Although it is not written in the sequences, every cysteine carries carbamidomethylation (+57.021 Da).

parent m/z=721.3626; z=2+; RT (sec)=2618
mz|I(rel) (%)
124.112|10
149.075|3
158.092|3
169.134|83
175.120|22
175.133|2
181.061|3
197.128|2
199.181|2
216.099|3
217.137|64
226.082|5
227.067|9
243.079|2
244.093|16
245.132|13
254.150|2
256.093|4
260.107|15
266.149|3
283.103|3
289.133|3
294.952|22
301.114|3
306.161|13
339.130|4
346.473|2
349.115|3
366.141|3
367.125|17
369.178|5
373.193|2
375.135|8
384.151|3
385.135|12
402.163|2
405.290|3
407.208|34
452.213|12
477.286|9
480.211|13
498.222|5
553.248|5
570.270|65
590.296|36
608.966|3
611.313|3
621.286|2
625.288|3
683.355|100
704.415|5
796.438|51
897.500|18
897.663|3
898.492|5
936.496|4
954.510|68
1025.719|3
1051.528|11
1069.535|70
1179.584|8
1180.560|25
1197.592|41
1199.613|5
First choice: IMQN[+0.9840]GTILYTMR (confident)
Mods: deamidation on N4; Chemical formula: C62H104N16O19S2; Calculated mass: 1440.7105 Da; Error: +0.1 ppm; Backbone bonds with an ion: 9 of 11; Species: Homo sapiens; Order not shown by the fragments: I1-M2, G5-T6
Fragment assignments: {"y1-NH3+": 158.09, "y1+": 175.12, "internal QN[+0.9840]-CO": 216.10, "a2+": 217.14, "internal QN[+0.9840]": 244.09, "b2+": 245.13, "internal MQ": 260.11, "y2-NH3+": 289.13, "internal QN[+0.9840]G": 301.11, "y2+": 306.16, "b3+": 373.19, "internal MQN[+0.9840]": 375.14, "internal QN[+0.9840]GT": 402.16, "y3+": 407.21, "y4-NH3+": 553.25, "y4+": 570.27, "y10-H2O++": 590.30, "y5+": 683.36, "y6+": 796.44, "y8-H2O+": 936.50, "y8+": 954.51, "y9-H2O+": 1051.53, "y9+": 1069.54, "y10-H2O+": 1179.58, "y10-NH3+": 1180.56, "y10+": 1197.59}

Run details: Taxonomy: Homo sapiens. The proteins underwent trypsin digestion. The data were collected using HCD fragmentation.